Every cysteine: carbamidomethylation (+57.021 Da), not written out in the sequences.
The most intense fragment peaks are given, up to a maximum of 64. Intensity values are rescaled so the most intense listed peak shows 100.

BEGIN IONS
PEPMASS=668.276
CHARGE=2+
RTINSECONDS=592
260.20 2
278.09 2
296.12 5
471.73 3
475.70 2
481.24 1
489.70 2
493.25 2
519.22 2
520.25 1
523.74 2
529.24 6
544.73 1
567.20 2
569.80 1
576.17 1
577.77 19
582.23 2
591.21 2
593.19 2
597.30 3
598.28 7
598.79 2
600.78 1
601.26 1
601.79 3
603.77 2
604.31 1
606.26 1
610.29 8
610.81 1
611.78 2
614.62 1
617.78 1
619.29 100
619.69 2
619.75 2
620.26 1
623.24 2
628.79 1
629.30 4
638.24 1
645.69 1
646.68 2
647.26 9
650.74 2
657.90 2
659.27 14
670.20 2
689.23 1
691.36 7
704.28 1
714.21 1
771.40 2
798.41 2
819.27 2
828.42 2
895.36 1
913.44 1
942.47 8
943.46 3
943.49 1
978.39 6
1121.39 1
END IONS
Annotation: {"y2+ +IK": 260.20, "y5+ +SQE": 604.31, "y6+ +S": 691.36, "y7+ +H": 828.42, "y9+ +GG": 942.47, "y9++": 471.73, "y10++ +D": 529.24, "y11++ +P": 577.77, "b8+": 819.27, "y10-H2O++": 520.25, "b3-H3PO4+": 296.12, "b7-H2O+": 714.21, "b10-H3PO4+": 978.39, "b10-H3PO4++": 489.70, "prec-H3PO4++": 619.29, "prec-H2O++": 659.27}
Proposed peptide: T(+79.97)PDGGHSSQEIK
Assignment confidence: near certain
PTMs: phosphorylation on T1
Molecular formula: C51H83N16O24P
Theoretical neutral mass: 1334.5504 Da
Bond coverage: 8 of 11
From protein: Rap1 GTPase-activating protein 2 (RAP1GAP2, Q684P5)
Location: 593-604
Observed mass: 1334.537 Da
Order not shown by the fragments: Q9-E10, I11-K12

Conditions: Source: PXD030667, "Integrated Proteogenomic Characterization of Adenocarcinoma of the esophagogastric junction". In terms of species, the sample is from Homo sapiens. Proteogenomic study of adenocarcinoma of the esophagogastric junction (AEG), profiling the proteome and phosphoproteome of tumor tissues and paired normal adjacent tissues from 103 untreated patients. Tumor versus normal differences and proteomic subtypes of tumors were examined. The enzyme used for digestion was trypsin. The spectra were recorded on autoflex.